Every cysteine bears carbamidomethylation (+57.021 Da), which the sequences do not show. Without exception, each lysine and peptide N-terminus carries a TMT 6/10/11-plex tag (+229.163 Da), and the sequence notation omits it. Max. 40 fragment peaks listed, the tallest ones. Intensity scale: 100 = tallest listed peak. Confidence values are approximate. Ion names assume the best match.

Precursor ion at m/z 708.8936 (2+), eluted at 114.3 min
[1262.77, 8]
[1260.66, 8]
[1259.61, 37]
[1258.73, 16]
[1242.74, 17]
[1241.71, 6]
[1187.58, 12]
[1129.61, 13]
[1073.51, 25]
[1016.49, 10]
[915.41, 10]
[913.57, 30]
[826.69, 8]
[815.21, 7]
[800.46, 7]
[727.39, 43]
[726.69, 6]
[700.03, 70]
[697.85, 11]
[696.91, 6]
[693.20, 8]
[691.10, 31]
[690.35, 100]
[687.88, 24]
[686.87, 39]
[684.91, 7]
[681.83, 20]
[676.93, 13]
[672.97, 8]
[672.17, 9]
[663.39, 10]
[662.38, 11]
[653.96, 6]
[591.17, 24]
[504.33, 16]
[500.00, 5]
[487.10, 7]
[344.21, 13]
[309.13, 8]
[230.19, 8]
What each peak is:
b1: 344.21
b2-NH3: 487.10
b2: 504.33
b3: 591.17
a4: 662.38
b4: 690.35
parent-H2O++: 700.03
y6: 727.39
y7: 826.69
y8: 913.57
b6: 915.41
b7: 1016.49
y9: 1073.51
b8: 1129.61
b9: 1242.74
Leading candidate: NCSVPQTILR 0.99
Modified residues: only the fixed ones | Theoretical neutral mass: 1415.7758 Da | Mass error: -2.2 ppm | Matched intensity: 55% | Bonds covered: 8 of 9 | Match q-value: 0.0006 | Precursor neutral mass: 1415.773 Da | Termini: one end was not made by the enzyme | Order not fixed by the main ion series: P5-Q6

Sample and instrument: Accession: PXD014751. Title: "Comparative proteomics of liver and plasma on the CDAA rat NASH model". Organism: Rattus norvegicus. Digest: trypsin. Note that the data were acquired on Orbitrap Fusion Lumos with CID fragmentation. Fragment m/z values are accurate only to about 0.5.